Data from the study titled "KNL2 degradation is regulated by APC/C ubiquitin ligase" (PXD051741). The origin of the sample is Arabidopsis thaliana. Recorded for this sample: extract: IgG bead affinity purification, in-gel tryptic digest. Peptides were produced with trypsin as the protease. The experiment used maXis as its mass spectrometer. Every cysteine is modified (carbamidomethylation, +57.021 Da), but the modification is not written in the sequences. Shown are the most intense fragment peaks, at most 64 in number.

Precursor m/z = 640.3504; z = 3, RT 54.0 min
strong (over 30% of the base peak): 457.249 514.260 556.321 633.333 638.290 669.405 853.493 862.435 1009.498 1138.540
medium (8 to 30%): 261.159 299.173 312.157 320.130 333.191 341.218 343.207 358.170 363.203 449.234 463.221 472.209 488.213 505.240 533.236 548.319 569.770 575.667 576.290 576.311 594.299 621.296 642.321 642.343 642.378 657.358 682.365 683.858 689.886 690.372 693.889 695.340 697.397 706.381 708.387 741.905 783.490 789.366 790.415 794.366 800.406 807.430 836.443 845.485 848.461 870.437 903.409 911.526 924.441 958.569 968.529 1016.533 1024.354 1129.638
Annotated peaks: {"y5+": 514.260, "b11-H2O++": 556.321, "y13++": 689.886, "y7+": 790.415, "b8+": 848.461, "b11+": 1129.638}
Peptide: ILENAGHLPLAYITASVH (very low)
Neutral mass: 1918.029 Da